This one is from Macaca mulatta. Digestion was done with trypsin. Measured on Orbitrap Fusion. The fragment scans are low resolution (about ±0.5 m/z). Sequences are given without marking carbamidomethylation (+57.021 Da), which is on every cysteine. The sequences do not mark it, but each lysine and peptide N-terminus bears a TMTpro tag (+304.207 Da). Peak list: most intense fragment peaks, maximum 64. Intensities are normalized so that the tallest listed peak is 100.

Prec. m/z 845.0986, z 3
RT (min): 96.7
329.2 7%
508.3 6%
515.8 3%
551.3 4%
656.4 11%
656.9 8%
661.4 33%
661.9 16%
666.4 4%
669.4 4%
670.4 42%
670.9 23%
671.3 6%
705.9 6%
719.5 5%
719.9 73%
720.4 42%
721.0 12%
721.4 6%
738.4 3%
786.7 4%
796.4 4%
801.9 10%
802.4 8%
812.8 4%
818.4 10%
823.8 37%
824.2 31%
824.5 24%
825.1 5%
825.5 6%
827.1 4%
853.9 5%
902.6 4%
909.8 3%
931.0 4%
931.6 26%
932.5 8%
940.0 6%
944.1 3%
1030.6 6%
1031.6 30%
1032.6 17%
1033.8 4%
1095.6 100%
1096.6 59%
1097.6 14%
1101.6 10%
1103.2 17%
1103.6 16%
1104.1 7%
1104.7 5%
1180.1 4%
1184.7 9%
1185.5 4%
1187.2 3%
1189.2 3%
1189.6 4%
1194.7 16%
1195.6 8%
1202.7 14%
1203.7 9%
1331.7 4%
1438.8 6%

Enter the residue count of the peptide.
19 residues in total.

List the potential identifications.
* YSNFDVATHVPLM(+15.99)FYVPGR | 0.99

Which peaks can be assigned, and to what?
- 1095.6: y9
- 719.9: b10^2
- 1096.6: y9 13C
- 670.4: b9^2
- 661.4: b9-H2O^2
- 931.6: b5
- 1103.2: b16^2
- 1194.7: y10
- 1202.7: b8
- 801.9: y14^2
- 1101.6: b7
- 1203.7: b8 13C
- 1184.7: b8-H2O
- 932.5: b5 13C
- 1195.6: y10 13C
- 329.2: y3
- 1438.8: b10
- 1030.6: b6
- 1331.7: y11
- 1185.5: b8-H2O 13C
- 669.4: b3
- 666.4: y11^2
- 1180.1: b18^2
- 738.4: y6